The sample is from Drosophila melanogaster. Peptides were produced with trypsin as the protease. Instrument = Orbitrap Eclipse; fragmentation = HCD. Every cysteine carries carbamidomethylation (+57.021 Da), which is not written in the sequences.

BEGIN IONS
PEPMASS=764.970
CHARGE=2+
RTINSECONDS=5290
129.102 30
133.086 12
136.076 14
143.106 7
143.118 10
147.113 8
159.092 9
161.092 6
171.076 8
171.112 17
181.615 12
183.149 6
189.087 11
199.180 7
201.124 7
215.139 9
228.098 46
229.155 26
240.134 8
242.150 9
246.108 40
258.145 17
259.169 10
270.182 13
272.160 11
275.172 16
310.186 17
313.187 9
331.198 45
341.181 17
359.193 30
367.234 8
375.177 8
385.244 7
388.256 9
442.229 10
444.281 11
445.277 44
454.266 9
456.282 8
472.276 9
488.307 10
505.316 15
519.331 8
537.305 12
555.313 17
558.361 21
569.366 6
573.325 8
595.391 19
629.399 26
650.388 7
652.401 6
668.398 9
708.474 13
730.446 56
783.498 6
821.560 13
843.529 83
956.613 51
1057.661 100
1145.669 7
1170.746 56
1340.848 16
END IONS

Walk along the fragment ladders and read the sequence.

For the precursor at m/z 764.970 in charge state 2+, the neutral mass is 1527.925 Da.

y series, C-terminal end first, starting from the mass of water plus a proton (19.018):
y1 147.113: +128.095 = K
y2 275.172: +128.059 = Q
y3 388.256: +113.084 = L/I
y4 445.277: +57.021 = G
y5 558.361: +113.084 = L/I
y6 629.399: +71.038 = A
y7 730.446: +101.047 = T
y8 843.529: +113.083 = L/I
y9 956.613: +113.084 = L/I
y10 1057.661: +101.048 = T
y11 1170.746: +113.085 = L/I
y13 1340.848: +170.102 = a gap that may be A + V, or G + L/I (this step gives no order)
Between the last y ion and the whole peptide (MH+): 188.08 = a gap that may be S + T (this step gives no order)

The b ions, taken from the N-terminus, build up from a proton (1.007):
b2 189.087: +188.080 = a gap that may be G + M, or S + T (this step gives no order)
b3 246.108: +57.021 = G
b4 359.193: +113.085 = L/I
b5 472.276: +113.083 = L/I
b6 573.325: +101.049 = T

What the steps support is (188.080 Da)GLLTLLTALGLQK; they leave the rest open. L is written for L/I.

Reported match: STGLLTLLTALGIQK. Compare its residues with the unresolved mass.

188.080 = ST (calculated 188.080)
Whole peptide: calculated 1527.924 Da, measured 1527.925.

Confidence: secure
Ion assignments: 1057.661 [y10], 843.529 [y8], 730.446 [y7], 1170.746 [y11], 956.613 [y9], 228.098 [b3-H2O], 331.198 [a4], 445.277 [y4], 246.108 [b3], 129.102 [y1-H2O], 359.193 [b4], 629.399 [y6], 558.361 [y5], 171.112 [int(GL)], 341.181 [b4-H2O], 258.145 [y2-NH3], 555.313 [b6-H2O], 275.172 [y2], 1340.848 [y13], 189.087 [b2], 444.281 [a5], 272.160 [int(TGL)], 143.118 [int(GL-CO)], 472.276 [b5], 668.398 [b7-H2O], 242.150 [int(IQ)], 215.139 [int(LT)], 454.266 [b5-H2O], 388.256 [y3], 171.076 [b2-H2O], 573.325 [b6], 147.113 [y1], 385.244 [int(TGLL)], 161.092 [a2]